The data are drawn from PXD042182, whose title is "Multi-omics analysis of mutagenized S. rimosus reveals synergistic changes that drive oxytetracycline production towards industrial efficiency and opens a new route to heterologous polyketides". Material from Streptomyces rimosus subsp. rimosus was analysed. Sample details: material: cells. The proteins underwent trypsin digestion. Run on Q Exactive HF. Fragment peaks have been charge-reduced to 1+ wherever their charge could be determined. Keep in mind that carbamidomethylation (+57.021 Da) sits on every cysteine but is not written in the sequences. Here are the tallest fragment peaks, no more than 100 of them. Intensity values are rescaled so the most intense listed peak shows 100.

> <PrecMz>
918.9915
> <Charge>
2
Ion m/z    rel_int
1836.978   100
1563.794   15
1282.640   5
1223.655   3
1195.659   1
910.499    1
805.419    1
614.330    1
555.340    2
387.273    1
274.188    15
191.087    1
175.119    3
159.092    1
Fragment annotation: y1 (175.119), y2 (274.188), y5 (614.330), y13 (1282.640), b4 (555.340), b12 (1223.655), b15 (1563.794), a12 (1195.659), p (1836.978), immonium W (159.092)
Top hit: VLWRPGASGEAVPQDVR (fairly confident, 90%)
Chemical formula: C81H129N25O24; Theoretical neutral mass: 1835.9642 Da; Bond coverage: 4 of 16; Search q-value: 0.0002; Taxon: Streptomyces rimosus; Precursor neutral mass: 1835.968 Da